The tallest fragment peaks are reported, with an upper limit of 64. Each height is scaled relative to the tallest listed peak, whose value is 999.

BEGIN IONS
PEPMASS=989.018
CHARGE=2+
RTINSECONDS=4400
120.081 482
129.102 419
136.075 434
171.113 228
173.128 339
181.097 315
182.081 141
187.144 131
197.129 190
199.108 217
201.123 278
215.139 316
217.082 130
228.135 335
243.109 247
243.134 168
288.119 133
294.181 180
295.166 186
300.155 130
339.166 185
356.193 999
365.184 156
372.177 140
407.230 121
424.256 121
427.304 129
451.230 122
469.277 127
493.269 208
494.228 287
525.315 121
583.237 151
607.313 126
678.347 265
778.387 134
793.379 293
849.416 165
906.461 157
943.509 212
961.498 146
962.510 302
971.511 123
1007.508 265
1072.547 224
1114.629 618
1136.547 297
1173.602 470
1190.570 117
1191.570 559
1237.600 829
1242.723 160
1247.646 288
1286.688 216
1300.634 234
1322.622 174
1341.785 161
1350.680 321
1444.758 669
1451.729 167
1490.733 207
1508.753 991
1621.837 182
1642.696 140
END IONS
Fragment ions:
mz,ion
356.193,b3
1508.753,y14
1237.600,y11
1444.758,y14-CH4SO
1173.602,y11-CH4SO
129.102,y1-H2O
228.135,b2
1350.680,y12
1136.547,y10
793.379,y7
494.228,y4
201.123,y2-NH3
1007.508,y9
678.347,y6
1072.547,y10-CH4SO
1286.688,y12-CH4SO
943.509,y9-CH4SO
1490.733,y14-H2O
339.166,b3-NH3
1621.837,y15
1451.729,y13
906.461,y8
365.184,y3
300.155,int LDA
469.277,b4
607.313,y5
Assignment: LNQIGTLTETLDAIEM[Oxidation]AK (99%)
PTMs: oxidation on M16; Molecular formula: C84H145N21O31S; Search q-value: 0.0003; Order not fixed by the main ion series: L1-N2, M16-K18

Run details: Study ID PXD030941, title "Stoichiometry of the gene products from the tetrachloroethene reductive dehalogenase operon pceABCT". Sonication lysis, ultracentrifugation into soluble and membrane fractions, RapiGest, reduction/alkylation, Trypsin/LysC digestion, C18 stage tip; nanoLC C18 150 min gradient on Orbitrap Exploris 480, DDA top10 HCD. Protease for the digest: trypsin. These spectra were measured on Orbitrap Exploris 480.